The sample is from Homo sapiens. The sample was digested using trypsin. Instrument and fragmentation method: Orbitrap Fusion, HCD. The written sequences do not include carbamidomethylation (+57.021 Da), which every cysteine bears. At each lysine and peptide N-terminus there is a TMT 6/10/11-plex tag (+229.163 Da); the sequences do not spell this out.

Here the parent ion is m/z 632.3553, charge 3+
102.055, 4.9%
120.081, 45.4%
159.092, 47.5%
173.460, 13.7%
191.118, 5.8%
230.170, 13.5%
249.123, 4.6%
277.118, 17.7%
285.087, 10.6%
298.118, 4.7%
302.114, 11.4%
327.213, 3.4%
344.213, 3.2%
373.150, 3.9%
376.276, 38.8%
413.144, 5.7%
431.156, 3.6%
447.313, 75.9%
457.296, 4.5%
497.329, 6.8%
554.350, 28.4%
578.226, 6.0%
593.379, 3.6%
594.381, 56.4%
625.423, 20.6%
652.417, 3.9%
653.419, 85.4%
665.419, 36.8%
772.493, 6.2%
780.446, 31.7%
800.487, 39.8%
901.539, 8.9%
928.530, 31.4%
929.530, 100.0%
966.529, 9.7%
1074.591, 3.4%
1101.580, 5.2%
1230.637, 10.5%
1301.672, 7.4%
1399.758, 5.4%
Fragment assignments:
- y1 +K, 376.276
- y2 +A, 447.313
- y3 +F, 594.381
- y4 +A, 665.419
- y5 +D, 780.446
- y6 +W, 966.529
- b3 +GPL, 497.329
- b4 +G, 554.350
- b5 +V, 653.419
- b6 +F, 800.487
- b7 +E, 929.530
- b9 +WD, 1230.637
- b10 +A, 1301.672
- a5, 625.423
- a6, 772.493
- a7, 901.539
- internal-FE-28, 249.123
- internal-FE, 277.118
- internal-WD, 302.114
- internal-WDA, 373.150
- internal-EWD-18, 413.144
- internal-EWD, 431.156
- internal-FEWD, 578.226
- imm E, 102.055
- imm F, 120.081
- imm W, 159.092
- tag ion, 230.170
Sequence: GPLGVFEWDAFAK (very high)
Modified residues: only the fixed ones
Share of listed intensity explained: 88%
Protein's organism: Homo sapiens